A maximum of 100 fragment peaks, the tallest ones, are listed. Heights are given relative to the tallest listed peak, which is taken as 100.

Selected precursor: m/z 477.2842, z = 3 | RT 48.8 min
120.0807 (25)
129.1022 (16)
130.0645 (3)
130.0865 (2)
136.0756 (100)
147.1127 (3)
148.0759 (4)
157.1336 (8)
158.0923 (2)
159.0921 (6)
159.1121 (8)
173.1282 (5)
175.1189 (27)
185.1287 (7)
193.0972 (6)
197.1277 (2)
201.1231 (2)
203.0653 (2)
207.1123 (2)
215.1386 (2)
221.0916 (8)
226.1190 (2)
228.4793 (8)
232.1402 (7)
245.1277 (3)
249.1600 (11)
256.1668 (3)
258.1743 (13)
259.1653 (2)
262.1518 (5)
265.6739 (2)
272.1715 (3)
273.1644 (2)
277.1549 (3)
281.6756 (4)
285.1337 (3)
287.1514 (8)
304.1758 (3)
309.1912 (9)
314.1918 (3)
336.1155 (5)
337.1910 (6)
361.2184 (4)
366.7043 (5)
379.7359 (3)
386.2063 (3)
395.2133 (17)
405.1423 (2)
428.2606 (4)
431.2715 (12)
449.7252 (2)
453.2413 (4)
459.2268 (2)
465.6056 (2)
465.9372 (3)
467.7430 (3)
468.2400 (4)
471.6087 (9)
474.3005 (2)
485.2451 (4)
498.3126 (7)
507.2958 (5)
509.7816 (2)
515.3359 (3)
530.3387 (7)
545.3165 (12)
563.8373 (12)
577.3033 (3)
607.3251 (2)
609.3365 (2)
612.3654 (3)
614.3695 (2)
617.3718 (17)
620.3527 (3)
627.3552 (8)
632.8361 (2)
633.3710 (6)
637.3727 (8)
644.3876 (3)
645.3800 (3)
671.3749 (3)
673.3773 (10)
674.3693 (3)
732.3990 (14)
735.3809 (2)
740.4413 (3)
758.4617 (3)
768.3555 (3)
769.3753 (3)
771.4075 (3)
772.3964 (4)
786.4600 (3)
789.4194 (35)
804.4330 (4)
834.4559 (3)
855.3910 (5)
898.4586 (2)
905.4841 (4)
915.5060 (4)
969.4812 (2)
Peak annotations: {"y1": 175.1189, "y4": 515.3359, "y4++": 258.1743, "y5": 644.3876, "y8++": 507.2958, "y9++": 563.8373, "y10+++": 428.2606, "b2": 304.1758, "b4": 545.3165, "b4++": 273.1644, "b5": 673.3773, "b5++": 337.1910, "b6": 786.4600, "b7": 915.5060, "y1-NH3": 158.0923, "y2-NH3": 314.1918, "y4-NH3": 498.3126, "y5-NH3": 627.3552, "y6-NH3": 740.4413, "y10-NH3++": 633.3710, "b2-NH3": 287.1514, "a5": 645.3800, "a6": 758.4617, "precursor-NH3+++": 471.6087, "immonium F": 120.0807}
Top candidate: FRLQQLEALRR
Confidence in the match: firm, 99%
Modified residues: none; Calculated monoisotopic mass: 1428.8314 Da; Intensity explained: 28%; Backbone bonds with an ion: 8 of 10; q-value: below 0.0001; Protein: Aldehyde dehydrogenase family 3 member A2 (ALDH3A2, P51648); Location: 22-32; Taxon: Homo sapiens; Neutral mass: 1428.831 Da

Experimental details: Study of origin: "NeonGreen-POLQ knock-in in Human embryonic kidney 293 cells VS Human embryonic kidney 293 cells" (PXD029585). The origin of the sample is Homo sapiens. The protein sample was treated with trypsin for digestion. Instrument = Orbitrap Exploris 480; fragmentation = HCD.